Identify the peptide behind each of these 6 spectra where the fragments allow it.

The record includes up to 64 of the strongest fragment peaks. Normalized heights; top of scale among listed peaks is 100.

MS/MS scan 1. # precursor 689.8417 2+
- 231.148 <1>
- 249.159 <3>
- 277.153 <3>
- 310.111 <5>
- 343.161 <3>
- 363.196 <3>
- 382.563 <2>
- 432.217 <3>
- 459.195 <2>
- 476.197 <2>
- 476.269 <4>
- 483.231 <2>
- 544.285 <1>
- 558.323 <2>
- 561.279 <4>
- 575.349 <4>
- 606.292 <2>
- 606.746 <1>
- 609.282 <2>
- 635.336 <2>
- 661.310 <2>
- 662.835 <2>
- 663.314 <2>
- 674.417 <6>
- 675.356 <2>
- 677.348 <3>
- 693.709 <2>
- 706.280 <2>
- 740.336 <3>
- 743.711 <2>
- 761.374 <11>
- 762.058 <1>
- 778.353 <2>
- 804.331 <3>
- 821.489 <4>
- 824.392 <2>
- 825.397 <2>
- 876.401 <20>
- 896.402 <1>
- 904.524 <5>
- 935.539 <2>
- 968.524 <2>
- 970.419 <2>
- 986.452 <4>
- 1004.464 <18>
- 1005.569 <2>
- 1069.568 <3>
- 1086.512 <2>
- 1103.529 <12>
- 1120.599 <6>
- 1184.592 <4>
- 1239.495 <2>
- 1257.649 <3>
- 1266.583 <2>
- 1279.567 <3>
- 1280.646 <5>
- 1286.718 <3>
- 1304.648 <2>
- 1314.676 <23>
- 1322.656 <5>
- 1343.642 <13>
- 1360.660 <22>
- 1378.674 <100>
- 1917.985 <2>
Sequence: GHDTM[Oxidation]FVVLTSR (strong)
Chemical formula: C59H95N17O19S
Assigned peaks:
- 231.148 <1> (n/a)
- 249.159 <3> (n/a)
- 277.153 <3> (n/a)
- 310.111 <5> (b_3)
- 343.161 <3> (n/a)
- 363.196 <3> (y_3)
- 382.563 <2> (n/a)
- 432.217 <3> (n/a)
- 459.195 <2> (n/a)
- 476.197 <2> (n/a)
- 476.269 <4> (n/a)
- 483.231 <2> (n/a)
- 544.285 <1> (n/a)
- 558.323 <2> (y_5-NH3)
- 561.279 <4> (n/a)
- 575.349 <4> (y_5)
- 606.292 <2> (n/a)
- 606.746 <1> (n/a)
- 609.282 <2> (n/a)
- 635.336 <2> (n/a)
- 661.310 <2> (n/a)
- 662.835 <2> (n/a)
- 663.314 <2> (n/a)
- 674.417 <6> (y_6)
- 675.356 <2> (n/a)
- 677.348 <3> (n/a)
- 693.709 <2> (n/a)
- 706.280 <2> (n/a)
- 740.336 <3> (b_7-CH4SO)
- 743.711 <2> (n/a)
- 761.374 <11> (n/a)
- 762.058 <1> (n/a)
- 778.353 <2> (n/a)
- 804.331 <3> (b_7)
- 821.489 <4> (y_7)
- 824.392 <2> (n/a)
- 825.397 <2> (n/a)
- 876.401 <20> (n/a)
- 896.402 <1> (n/a)
- 904.524 <5> (y_8-CH4SO)
- 935.539 <2> (n/a)
- 968.524 <2> (y_8)
- 970.419 <2> (n/a)
- 986.452 <4> (n/a)
- 1004.464 <18> (n/a)
- 1005.569 <2> (y_9-CH4SO)
- 1069.568 <3> (y_9)
- 1086.512 <2> (n/a)
- 1103.529 <12> (n/a)
- 1120.599 <6> (y_10-CH4SO)
- 1184.592 <4> (y_10)
- 1239.495 <2> (n/a)
- 1257.649 <3> (y_11-CH4SO)
- 1266.583 <2> (n/a)
- 1279.567 <3> (n/a)
- 1280.646 <5> (n/a)
- 1286.718 <3> (n/a)
- 1304.648 <2> (n/a)
- 1314.676 <23> (n/a)
- 1322.656 <5> (n/a)
- 1343.642 <13> (n/a)
- 1360.660 <22> (n/a)
- 1378.674 <100> (parent)
- 1917.985 <2> (n/a)

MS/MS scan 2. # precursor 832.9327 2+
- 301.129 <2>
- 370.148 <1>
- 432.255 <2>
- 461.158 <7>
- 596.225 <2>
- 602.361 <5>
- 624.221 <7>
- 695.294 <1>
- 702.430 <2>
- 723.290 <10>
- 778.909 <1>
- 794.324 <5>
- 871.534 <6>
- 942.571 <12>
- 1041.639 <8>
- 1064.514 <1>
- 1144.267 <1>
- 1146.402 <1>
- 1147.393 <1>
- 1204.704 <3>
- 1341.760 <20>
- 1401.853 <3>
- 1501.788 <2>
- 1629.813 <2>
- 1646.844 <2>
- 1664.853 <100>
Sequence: YC[Carbamidomethyl]HYVAGLVGIGLSR (very strong)
Chemical formula: C75H117N21O20S
Assigned peaks:
- 301.129 <2> (int(HY))
- 370.148 <1> (n/a)
- 432.255 <2> (y_4)
- 461.158 <7> (b_3)
- 596.225 <2> (a_4)
- 602.361 <5> (y_6)
- 624.221 <7> (b_4)
- 695.294 <1> (a_5)
- 702.430 <2> (n/a)
- 723.290 <10> (b_5)
- 778.909 <1> (n/a)
- 794.324 <5> (b_6)
- 871.534 <6> (y_9)
- 942.571 <12> (y_10)
- 1041.639 <8> (y_11)
- 1064.514 <1> (n/a)
- 1144.267 <1> (n/a)
- 1146.402 <1> (n/a)
- 1147.393 <1> (n/a)
- 1204.704 <3> (y_12)
- 1341.760 <20> (y_13)
- 1401.853 <3> (n/a)
- 1501.788 <2> (y_14)
- 1629.813 <2> (n/a)
- 1646.844 <2> (n/a)
- 1664.853 <100> (parent)

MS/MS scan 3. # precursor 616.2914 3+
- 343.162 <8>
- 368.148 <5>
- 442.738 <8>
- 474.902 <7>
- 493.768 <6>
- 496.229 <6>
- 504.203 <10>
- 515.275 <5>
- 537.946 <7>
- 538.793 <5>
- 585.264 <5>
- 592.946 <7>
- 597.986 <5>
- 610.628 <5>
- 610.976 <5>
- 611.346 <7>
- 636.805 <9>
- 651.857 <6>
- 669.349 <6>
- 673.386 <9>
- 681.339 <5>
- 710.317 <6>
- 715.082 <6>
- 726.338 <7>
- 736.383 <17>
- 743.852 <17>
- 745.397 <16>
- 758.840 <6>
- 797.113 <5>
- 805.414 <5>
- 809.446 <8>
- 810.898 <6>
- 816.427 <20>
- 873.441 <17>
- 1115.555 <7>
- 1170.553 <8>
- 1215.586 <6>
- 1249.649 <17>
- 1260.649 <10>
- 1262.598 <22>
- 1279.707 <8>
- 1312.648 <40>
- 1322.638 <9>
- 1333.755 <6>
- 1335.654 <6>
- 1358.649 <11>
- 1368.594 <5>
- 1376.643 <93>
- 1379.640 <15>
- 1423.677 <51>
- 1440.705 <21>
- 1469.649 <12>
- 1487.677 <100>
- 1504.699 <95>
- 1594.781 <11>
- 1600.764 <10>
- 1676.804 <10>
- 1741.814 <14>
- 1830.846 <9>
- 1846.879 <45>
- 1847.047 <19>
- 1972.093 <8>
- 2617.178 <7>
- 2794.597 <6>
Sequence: DGGLQNM[Oxidation]ELHGM[Oxidation]IMLR (weak); else DGGLQNM[Oxidation]ELHGMIM[Oxidation]LR (very weak)
The doubt is over which residue is modified.
Assigned peaks (first sequence):
- 343.162 <8> (b_4)
- 368.148 <5> (n/a)
- 442.738 <8> (n/a)
- 474.902 <7> (n/a)
- 493.768 <6> (y_8++)
- 496.229 <6> (n/a)
- 504.203 <10> (n/a)
- 515.275 <5> (n/a)
- 537.946 <7> (n/a)
- 538.793 <5> (n/a)
- 585.264 <5> (b_6)
- 592.946 <7> (n/a)
- 597.986 <5> (n/a)
- 610.628 <5> (n/a)
- 610.976 <5> (n/a)
- 611.346 <7> (n/a)
- 636.805 <9> (n/a)
- 651.857 <6> (n/a)
- 669.349 <6> (n/a)
- 673.386 <9> (n/a)
- 681.339 <5> (n/a)
- 710.317 <6> (n/a)
- 715.082 <6> (n/a)
- 726.338 <7> (n/a)
- 736.383 <17> (y_6)
- 743.852 <17> (y_12-H2O++)
- 745.397 <16> (n/a)
- 758.840 <6> (n/a)
- 797.113 <5> (n/a)
- 805.414 <5> (n/a)
- 809.446 <8> (y_7-CH4SO)
- 810.898 <6> (n/a)
- 816.427 <20> (n/a)
- 873.441 <17> (y_7)
- 1115.555 <7> (y_9)
- 1170.553 <8> (n/a)
- 1215.586 <6> (n/a)
- 1249.649 <17> (n/a)
- 1260.649 <10> (n/a)
- 1262.598 <22> (y_10)
- 1279.707 <8> (n/a)
- 1312.648 <40> (y_11-CH4SO)
- 1322.638 <9> (n/a)
- 1333.755 <6> (n/a)
- 1335.654 <6> (n/a)
- 1358.649 <11> (y_11-H2O)
- 1368.594 <5> (n/a)
- 1376.643 <93> (y_11)
- 1379.640 <15> (n/a)
- 1423.677 <51> (n/a)
- 1440.705 <21> (y_12-CH4SO)
- 1469.649 <12> (n/a)
- 1487.677 <100> (y_12-NH3)
- 1504.699 <95> (y_12)
- 1594.781 <11> (n/a)
- 1600.764 <10> (y_13-NH3)
- 1676.804 <10> (n/a)
- 1741.814 <14> (n/a)
- 1830.846 <9> (n/a)
- 1846.879 <45> (n/a)
- 1847.047 <19> (n/a)
- 1972.093 <8> (n/a)
- 2617.178 <7> (n/a)
- 2794.597 <6> (n/a)

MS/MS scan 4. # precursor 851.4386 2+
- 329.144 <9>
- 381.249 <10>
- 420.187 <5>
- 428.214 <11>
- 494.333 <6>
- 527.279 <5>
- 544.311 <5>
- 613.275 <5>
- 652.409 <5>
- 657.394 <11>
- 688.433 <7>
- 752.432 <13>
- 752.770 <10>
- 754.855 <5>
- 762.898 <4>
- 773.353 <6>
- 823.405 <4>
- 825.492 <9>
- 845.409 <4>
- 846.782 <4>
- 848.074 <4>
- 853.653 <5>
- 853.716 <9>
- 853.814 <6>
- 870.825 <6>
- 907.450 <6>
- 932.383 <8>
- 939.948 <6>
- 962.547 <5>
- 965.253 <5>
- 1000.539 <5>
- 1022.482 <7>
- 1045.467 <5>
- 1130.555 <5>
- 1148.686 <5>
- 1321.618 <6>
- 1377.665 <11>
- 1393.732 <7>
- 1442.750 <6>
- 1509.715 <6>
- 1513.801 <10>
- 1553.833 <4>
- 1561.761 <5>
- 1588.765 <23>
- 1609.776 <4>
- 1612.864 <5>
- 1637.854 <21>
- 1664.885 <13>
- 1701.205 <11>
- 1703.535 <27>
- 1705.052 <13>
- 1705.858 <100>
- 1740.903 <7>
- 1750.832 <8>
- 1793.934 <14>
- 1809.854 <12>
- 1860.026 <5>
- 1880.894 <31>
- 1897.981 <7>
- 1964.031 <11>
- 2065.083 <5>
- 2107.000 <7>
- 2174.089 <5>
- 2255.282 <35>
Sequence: IPAVLYLC[Carbamidomethyl]YTDVM[Oxidation]K (strong)
Chemical formula: C78H124N16O22S2
Assigned peaks:
- 329.144 <9> (n/a)
- 381.249 <10> (b_4)
- 420.187 <5> (n/a)
- 428.214 <11> (n/a)
- 494.333 <6> (b_5)
- 527.279 <5> (n/a)
- 544.311 <5> (n/a)
- 613.275 <5> (n/a)
- 652.409 <5> (n/a)
- 657.394 <11> (b_6)
- 688.433 <7> (n/a)
- 752.432 <13> (n/a)
- 752.770 <10> (n/a)
- 754.855 <5> (n/a)
- 762.898 <4> (n/a)
- 773.353 <6> (n/a)
- 823.405 <4> (n/a)
- 825.492 <9> (n/a)
- 845.409 <4> (n/a)
- 846.782 <4> (n/a)
- 848.074 <4> (n/a)
- 853.653 <5> (n/a)
- 853.716 <9> (n/a)
- 853.814 <6> (n/a)
- 870.825 <6> (n/a)
- 907.450 <6> (n/a)
- 932.383 <8> (y_7)
- 939.948 <6> (n/a)
- 962.547 <5> (n/a)
- 965.253 <5> (n/a)
- 1000.539 <5> (n/a)
- 1022.482 <7> (n/a)
- 1045.467 <5> (y_8)
- 1130.555 <5> (n/a)
- 1148.686 <5> (n/a)
- 1321.618 <6> (y_10)
- 1377.665 <11> (n/a)
- 1393.732 <7> (n/a)
- 1442.750 <6> (n/a)
- 1509.715 <6> (n/a)
- 1513.801 <10> (n/a)
- 1553.833 <4> (n/a)
- 1561.761 <5> (n/a)
- 1588.765 <23> (y_13)
- 1609.776 <4> (n/a)
- 1612.864 <5> (n/a)
- 1637.854 <21> (n/a)
- 1664.885 <13> (n/a)
- 1701.205 <11> (n/a)
- 1703.535 <27> (n/a)
- 1705.052 <13> (n/a)
- 1705.858 <100> (n/a)
- 1740.903 <7> (n/a)
- 1750.832 <8> (n/a)
- 1793.934 <14> (n/a)
- 1809.854 <12> (n/a)
- 1860.026 <5> (n/a)
- 1880.894 <31> (n/a)
- 1897.981 <7> (n/a)
- 1964.031 <11> (n/a)
- 2065.083 <5> (n/a)
- 2107.000 <7> (n/a)
- 2174.089 <5> (n/a)
- 2255.282 <35> (n/a)

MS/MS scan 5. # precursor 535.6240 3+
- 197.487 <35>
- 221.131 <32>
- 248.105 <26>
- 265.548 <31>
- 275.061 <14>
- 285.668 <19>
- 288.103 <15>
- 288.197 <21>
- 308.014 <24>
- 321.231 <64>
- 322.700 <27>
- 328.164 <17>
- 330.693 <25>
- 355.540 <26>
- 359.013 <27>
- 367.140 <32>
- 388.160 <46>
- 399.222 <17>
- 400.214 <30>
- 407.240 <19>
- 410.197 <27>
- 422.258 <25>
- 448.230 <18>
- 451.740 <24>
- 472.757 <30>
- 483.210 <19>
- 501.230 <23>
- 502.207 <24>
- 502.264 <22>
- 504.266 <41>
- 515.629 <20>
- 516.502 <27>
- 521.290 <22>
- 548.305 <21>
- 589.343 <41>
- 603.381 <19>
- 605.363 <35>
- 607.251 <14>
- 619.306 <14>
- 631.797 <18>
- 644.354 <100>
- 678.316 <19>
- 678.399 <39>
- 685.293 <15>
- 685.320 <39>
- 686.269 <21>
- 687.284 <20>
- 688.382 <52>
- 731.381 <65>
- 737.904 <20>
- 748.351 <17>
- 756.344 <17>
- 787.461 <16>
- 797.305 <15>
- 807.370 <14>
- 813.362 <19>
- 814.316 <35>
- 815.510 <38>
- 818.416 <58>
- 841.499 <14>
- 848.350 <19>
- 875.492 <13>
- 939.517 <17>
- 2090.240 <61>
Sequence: KPIWYVSSPVC[Carbamidomethyl]LR (strong)
Chemical formula: C75H117N19O18S
Assigned peaks:
- 197.487 <35> (n/a)
- 221.131 <32> (n/a)
- 248.105 <26> (n/a)
- 265.548 <31> (n/a)
- 275.061 <14> (n/a)
- 285.668 <19> (n/a)
- 288.103 <15> (n/a)
- 288.197 <21> (n/a)
- 308.014 <24> (n/a)
- 321.231 <64> (b_3-H2O)
- 322.700 <27> (n/a)
- 328.164 <17> (n/a)
- 330.693 <25> (n/a)
- 355.540 <26> (n/a)
- 359.013 <27> (n/a)
- 367.140 <32> (n/a)
- 388.160 <46> (n/a)
- 399.222 <17> (n/a)
- 400.214 <30> (n/a)
- 407.240 <19> (n/a)
- 410.197 <27> (n/a)
- 422.258 <25> (n/a)
- 448.230 <18> (y_3)
- 451.740 <24> (n/a)
- 472.757 <30> (b_8-NH3++)
- 483.210 <19> (n/a)
- 501.230 <23> (n/a)
- 502.207 <24> (n/a)
- 502.264 <22> (n/a)
- 504.266 <41> (n/a)
- 515.629 <20> (n/a)
- 516.502 <27> (n/a)
- 521.290 <22> (n/a)
- 548.305 <21> (n/a)
- 589.343 <41> (n/a)
- 603.381 <19> (n/a)
- 605.363 <35> (n/a)
- 607.251 <14> (n/a)
- 619.306 <14> (n/a)
- 631.797 <18> (n/a)
- 644.354 <100> (y_5)
- 678.316 <19> (n/a)
- 678.399 <39> (n/a)
- 685.293 <15> (n/a)
- 685.320 <39> (n/a)
- 686.269 <21> (n/a)
- 687.284 <20> (n/a)
- 688.382 <52> (b_5)
- 731.381 <65> (y_6)
- 737.904 <20> (n/a)
- 748.351 <17> (n/a)
- 756.344 <17> (n/a)
- 787.461 <16> (b_6)
- 797.305 <15> (n/a)
- 807.370 <14> (n/a)
- 813.362 <19> (n/a)
- 814.316 <35> (n/a)
- 815.510 <38> (n/a)
- 818.416 <58> (y_7)
- 841.499 <14> (n/a)
- 848.350 <19> (n/a)
- 875.492 <13> (n/a)
- 939.517 <17> (n/a)
- 2090.240 <61> (n/a)

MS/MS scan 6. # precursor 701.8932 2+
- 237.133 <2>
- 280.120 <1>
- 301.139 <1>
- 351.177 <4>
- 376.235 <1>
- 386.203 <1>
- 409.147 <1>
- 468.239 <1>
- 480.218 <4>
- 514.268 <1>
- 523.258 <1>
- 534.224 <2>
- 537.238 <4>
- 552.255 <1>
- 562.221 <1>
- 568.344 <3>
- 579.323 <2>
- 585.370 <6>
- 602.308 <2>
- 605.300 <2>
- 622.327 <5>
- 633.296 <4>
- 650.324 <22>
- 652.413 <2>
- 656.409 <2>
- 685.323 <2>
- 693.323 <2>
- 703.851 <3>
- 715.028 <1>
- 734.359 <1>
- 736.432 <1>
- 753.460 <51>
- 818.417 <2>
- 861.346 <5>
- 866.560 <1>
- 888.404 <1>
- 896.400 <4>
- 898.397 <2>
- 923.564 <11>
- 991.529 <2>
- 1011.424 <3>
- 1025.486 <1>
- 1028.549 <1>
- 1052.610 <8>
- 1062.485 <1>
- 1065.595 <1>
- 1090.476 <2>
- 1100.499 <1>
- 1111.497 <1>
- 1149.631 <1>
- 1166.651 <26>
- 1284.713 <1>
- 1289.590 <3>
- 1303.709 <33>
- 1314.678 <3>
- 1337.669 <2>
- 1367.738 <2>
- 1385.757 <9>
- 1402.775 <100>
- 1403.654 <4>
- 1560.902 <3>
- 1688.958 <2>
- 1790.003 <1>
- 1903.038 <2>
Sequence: ERHGVAAPPVELK (weak); else ERHGVAPAPVELK (very weak)
The order of two neighbouring residues is in doubt.
Assigned peaks (first sequence):
- 237.133 <2> (n/a)
- 280.120 <1> (n/a)
- 301.139 <1> (n/a)
- 351.177 <4> (n/a)
- 376.235 <1> (n/a)
- 386.203 <1> (n/a)
- 409.147 <1> (n/a)
- 468.239 <1> (n/a)
- 480.218 <4> (n/a)
- 514.268 <1> (n/a)
- 523.258 <1> (n/a)
- 534.224 <2> (n/a)
- 537.238 <4> (n/a)
- 552.255 <1> (n/a)
- 562.221 <1> (n/a)
- 568.344 <3> (y_5-NH3)
- 579.323 <2> (n/a)
- 585.370 <6> (y_5)
- 602.308 <2> (n/a)
- 605.300 <2> (n/a)
- 622.327 <5> (n/a)
- 633.296 <4> (n/a)
- 650.324 <22> (b_6)
- 652.413 <2> (n/a)
- 656.409 <2> (n/a)
- 685.323 <2> (n/a)
- 693.323 <2> (n/a)
- 703.851 <3> (n/a)
- 715.028 <1> (n/a)
- 734.359 <1> (n/a)
- 736.432 <1> (y_7-NH3)
- 753.460 <51> (y_7)
- 818.417 <2> (b_8)
- 861.346 <5> (n/a)
- 866.560 <1> (n/a)
- 888.404 <1> (n/a)
- 896.400 <4> (n/a)
- 898.397 <2> (n/a)
- 923.564 <11> (y_9)
- 991.529 <2> (n/a)
- 1011.424 <3> (n/a)
- 1025.486 <1> (n/a)
- 1028.549 <1> (n/a)
- 1052.610 <8> (n/a)
- 1062.485 <1> (n/a)
- 1065.595 <1> (n/a)
- 1090.476 <2> (n/a)
- 1100.499 <1> (n/a)
- 1111.497 <1> (n/a)
- 1149.631 <1> (n/a)
- 1166.651 <26> (n/a)
- 1284.713 <1> (n/a)
- 1289.590 <3> (n/a)
- 1303.709 <33> (n/a)
- 1314.678 <3> (n/a)
- 1337.669 <2> (n/a)
- 1367.738 <2> (n/a)
- 1385.757 <9> (n/a)
- 1402.775 <100> (n/a)
- 1403.654 <4> (n/a)
- 1560.902 <3> (n/a)
- 1688.958 <2> (n/a)
- 1790.003 <1> (n/a)
- 1903.038 <2> (n/a)

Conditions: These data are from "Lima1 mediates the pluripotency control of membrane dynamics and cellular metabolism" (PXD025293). Sample species: Mus musculus. Digestion protease: trypsin. For these measurements the instrument was timsTOF Pro. Multiply charged fragments may be listed at their singly charged m/z, since the data were charge-deconvoluted.